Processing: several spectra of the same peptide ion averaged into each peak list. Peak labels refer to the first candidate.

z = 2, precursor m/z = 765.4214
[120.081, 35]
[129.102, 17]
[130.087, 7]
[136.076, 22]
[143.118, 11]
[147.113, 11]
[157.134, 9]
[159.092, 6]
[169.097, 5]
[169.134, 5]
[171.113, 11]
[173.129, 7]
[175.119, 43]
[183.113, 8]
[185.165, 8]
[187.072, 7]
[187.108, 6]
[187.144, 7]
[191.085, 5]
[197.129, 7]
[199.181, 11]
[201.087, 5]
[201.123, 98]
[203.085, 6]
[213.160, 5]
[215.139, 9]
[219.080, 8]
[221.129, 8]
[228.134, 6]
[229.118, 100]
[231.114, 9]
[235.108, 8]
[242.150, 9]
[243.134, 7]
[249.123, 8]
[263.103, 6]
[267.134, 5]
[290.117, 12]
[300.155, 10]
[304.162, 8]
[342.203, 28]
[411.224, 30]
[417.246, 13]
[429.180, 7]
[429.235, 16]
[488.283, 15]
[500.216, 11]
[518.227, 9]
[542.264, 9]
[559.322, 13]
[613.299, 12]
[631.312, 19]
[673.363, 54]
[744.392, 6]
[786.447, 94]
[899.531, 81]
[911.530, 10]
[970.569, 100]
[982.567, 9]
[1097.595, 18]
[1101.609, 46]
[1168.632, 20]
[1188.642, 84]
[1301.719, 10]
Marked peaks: 175.119 = y1, 304.162 = y2, 417.246 = y3, 488.283 = y4, 559.322 = y5, 673.363 = y6, 786.447 = y7, 899.531 = y8, 970.569 = y9, 1101.609 = y10, 1188.642 = y11, 1301.719 = y12, 229.118 = b2, 342.203 = b3, 429.235 = b4, 631.312 = b6, 744.392 = b7, 411.224 = b4-18, 542.264 = b5-18, 613.299 = b6-18, 201.123 = a2, 191.085 = int. SM-28, 203.085 = int. MA, 215.139 = int. LE-28, 219.080 = int. SM, 228.134 = int. IN, 243.134 = int. LE, 290.117 = int. SMA
Suggested sequence: DLLSMAIINAALER
Est. probability: 0.99
Mods: none
Intensity explained: 72%
Backbone bonds with an ion: 12 of 13
Source protein: Gamma-glutamyl-gamma-aminobutyrate hydrolase PuuD (puuD, P76038)
Protein positions: 93-106
Organism: Escherichia coli
Residues whose order the peaks leave open: D1-L2

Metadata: This one is from Escherichia coli. Fragmentation method: HCD.